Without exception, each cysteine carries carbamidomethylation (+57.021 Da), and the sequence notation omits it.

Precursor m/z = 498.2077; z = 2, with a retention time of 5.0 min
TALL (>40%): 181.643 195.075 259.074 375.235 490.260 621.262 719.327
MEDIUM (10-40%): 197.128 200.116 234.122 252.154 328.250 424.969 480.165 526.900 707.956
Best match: EM(ox)DNDSLR
Probability correct: 90%
Chemical formula: C37H62N12O18S | Precursor mass error: -1.7 ppm | Order taken from the database: E1-M2, D3-N4, S6-R8
What each peak is:
| m/z | ion |
|---|---|
| 375.24 | y3 |
| 490.26 | y4 |
| 719.33 | y6 |
| 259.07 | b2-H2O |

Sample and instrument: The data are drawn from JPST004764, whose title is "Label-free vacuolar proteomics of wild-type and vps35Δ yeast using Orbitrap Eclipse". Organism(s): Saccharomyces cerevisiae. Conditions of this sample: strain: BY4741; material: isolated vacuoles; genotype: vps35 deletion; time: stationary phase. The proteins underwent trypsin digestion. Measured on Orbitrap Eclipse (HCD).